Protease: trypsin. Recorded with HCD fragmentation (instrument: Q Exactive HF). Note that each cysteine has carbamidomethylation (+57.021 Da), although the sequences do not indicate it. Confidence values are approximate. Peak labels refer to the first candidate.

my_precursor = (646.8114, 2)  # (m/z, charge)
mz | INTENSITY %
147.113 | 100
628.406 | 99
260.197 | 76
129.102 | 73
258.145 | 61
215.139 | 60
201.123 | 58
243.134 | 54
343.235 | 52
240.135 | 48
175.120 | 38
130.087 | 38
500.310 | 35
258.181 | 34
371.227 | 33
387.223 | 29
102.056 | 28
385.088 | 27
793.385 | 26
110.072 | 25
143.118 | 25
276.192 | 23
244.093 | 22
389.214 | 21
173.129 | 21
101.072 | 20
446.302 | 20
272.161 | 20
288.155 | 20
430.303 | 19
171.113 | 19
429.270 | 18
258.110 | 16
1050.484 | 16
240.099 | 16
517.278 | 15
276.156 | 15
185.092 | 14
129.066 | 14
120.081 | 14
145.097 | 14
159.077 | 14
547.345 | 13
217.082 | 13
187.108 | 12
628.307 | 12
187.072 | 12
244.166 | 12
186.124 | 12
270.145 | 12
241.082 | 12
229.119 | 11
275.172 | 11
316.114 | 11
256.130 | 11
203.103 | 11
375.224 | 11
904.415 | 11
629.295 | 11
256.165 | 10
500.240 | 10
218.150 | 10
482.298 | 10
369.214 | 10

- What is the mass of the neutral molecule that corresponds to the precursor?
  Evaluating 2 × (m/z − 1.00728) gives 1291.608 Da.

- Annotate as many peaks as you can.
  m/z 101.072: Imm-Q
m/z 102.056: Imm-E
m/z 120.081: Imm-F
m/z 129.102: y1-H2O+
m/z 130.087: y1-NH3+
m/z 147.113: y1+
m/z 215.139: a2+
m/z 243.134: b2+
m/z 258.145: y2-NH3+
m/z 275.172: y2+
m/z 389.214: y3+
m/z 500.240: b4+
m/z 517.278: y4+
m/z 628.307: y5-H2O+
m/z 629.295: b5-H2O+
m/z 793.385: y6+
m/z 904.415: b7+
m/z 1050.484: y8+

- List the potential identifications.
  {"IEEQFEQNQK": "firm, 99%"}

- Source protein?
  SUN domain-containing protein (suco-1, O61794, Caenorhabditis elegans), residues 751 to 760.

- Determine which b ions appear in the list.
  b2, b4 and b7.

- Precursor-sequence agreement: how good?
  Theory gives m/z 646.8095; the error is then +2.9 ppm.

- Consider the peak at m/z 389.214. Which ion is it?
  The signal at m/z 389.214 corresponds to y3+, namely the last 3 residues (NQK), charge 1+.